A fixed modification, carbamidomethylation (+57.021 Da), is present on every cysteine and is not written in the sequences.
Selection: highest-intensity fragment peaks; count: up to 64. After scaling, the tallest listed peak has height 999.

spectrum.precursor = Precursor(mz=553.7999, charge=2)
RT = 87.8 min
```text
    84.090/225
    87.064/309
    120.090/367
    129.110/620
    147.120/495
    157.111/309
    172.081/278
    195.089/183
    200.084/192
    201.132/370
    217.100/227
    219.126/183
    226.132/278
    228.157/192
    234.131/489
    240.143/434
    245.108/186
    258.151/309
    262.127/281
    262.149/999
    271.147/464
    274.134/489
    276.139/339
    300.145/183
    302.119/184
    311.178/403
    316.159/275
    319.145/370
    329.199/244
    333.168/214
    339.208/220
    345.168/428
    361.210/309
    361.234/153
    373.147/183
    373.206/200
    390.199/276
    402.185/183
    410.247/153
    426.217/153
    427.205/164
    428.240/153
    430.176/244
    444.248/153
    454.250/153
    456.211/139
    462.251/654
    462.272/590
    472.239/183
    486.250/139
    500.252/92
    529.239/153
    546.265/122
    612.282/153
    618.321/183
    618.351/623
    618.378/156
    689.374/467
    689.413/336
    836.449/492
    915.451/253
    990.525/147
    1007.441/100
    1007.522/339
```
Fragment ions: 245.108 (y2-17); 361.210 (y3); 444.248 (y4-18); 462.251 (y4); 529.239 (b6-17); 546.265 (b6); 618.351 (y6); 689.374 (y7); 836.449 (y8); 1007.522 (y10)
ID: VGNFAGVTVDK
Match probability: 99%
Alternatives: nothing close
Precursor error: +7.7 ppm
Explained intensity: 19%
Bonds covered: 7 of 10
From protein: Fe(2+) transporter FeoB (feoB, O25396)
Residues: 30-40
Observed mass: 1105.585 Da
Residues the ladder does not order: G2-N3, V9-K11

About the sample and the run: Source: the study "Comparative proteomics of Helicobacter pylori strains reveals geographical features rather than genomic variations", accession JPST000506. Sample conditions: organism: Helicobacter pylori. The protease used was trypsin.